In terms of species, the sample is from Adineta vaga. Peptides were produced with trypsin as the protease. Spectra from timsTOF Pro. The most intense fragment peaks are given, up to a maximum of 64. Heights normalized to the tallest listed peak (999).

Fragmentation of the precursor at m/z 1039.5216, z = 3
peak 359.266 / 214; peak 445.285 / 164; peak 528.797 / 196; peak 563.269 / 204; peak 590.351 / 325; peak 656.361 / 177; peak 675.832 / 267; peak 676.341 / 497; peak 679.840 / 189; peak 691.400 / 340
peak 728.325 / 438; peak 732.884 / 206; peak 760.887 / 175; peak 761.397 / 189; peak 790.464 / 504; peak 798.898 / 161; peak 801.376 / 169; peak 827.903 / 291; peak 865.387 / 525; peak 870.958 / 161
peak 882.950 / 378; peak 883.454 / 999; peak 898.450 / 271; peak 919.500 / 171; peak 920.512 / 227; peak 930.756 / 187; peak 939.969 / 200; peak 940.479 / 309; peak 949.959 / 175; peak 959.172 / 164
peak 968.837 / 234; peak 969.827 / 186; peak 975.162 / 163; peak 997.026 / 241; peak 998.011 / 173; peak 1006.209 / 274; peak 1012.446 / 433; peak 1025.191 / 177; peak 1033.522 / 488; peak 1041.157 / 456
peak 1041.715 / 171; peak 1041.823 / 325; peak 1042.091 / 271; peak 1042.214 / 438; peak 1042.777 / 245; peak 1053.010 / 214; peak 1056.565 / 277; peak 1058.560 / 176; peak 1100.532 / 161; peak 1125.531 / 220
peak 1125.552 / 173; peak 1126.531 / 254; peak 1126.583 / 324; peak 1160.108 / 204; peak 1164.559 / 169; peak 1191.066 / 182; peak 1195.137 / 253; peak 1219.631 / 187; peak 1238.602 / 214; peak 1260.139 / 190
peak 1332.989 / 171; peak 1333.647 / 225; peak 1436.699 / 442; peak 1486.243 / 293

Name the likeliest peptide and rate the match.
VNQEQEHFLINPFGLMYHEVTGSSLVK
Estimated probability: 0.99
Other candidates: none

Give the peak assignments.
b7 865.387 | y8 790.464 | prec-H2O^3 1033.522 | b6 728.325 | b8 1012.446 | y16^2 882.950 | y7 691.400 | y6 590.351 | y20^2 1126.583 | b16-H2O^2 940.479 | y10 1056.565 | y12^2 675.832 | b9 isotope 1126.531 | y21^2 1195.137 | y12-NH3 1333.647 | b9 1125.531 | y3 359.266 | b10 1238.602 | b9^2 563.269 | y17^2 939.969 | y10^2 528.797 | y11 1219.631 | y14^2 760.887 | y9 919.500 | b13^2 798.898

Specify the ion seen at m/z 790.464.
The signal at m/z 790.464 corresponds to y8, namely the last 8 residues (VTGSSLVK), charge 1+.

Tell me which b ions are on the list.
b6, b7, b8, b9, b10 and b13.

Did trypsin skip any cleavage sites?
It has none.

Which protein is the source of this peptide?
Class II aldolase/adducin N-terminal domain-containing protein (XAT740_LOCUS15278, A0A814JWK6, Adineta ricciae), residues 159 to 185; number of other genes with the same peptide: 6.